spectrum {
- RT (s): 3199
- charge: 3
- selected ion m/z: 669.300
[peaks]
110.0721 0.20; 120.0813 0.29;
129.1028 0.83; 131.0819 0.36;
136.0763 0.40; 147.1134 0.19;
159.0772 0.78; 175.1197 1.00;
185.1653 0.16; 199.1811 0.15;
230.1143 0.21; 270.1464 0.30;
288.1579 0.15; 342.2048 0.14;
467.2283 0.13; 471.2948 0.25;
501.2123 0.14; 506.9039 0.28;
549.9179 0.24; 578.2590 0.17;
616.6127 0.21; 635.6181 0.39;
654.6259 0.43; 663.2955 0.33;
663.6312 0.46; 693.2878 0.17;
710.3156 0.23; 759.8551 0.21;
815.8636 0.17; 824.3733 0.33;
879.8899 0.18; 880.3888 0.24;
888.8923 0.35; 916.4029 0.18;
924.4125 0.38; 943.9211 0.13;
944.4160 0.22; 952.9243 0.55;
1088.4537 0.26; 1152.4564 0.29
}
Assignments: 175.1197 y1, 467.2283 y3, 710.3156 y5, 824.3733 y13(2+), 888.8923 y14(2+), 924.4125 y15(2+), 616.6127 y15(3+), 952.9243 y16(2+), 635.6181 y16(3+), 159.0772 b2, 230.1143 b3, 578.2590 y4-18, 693.2878 y5-17, 815.8636 y13-17(2+), 879.8899 y14-18(2+), 880.3888 y14-17(2+), 943.9211 y16-18(2+), 944.4160 y16-17(2+), 131.0819 a2, 663.2955 parent-18(3+), 663.6312 parent-17(3+), 136.0763 Imm-Y
Possible identities:
  TGAEEVYQLGPLNEYER plus a calcium ion in place of two protons (+37.947 Da), site not determined, probability 0.40
Precursor neutral mass: 2004.878 Da

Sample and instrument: Peptides were produced with trypsin as the protease. MS/MS fragmentation: HCD.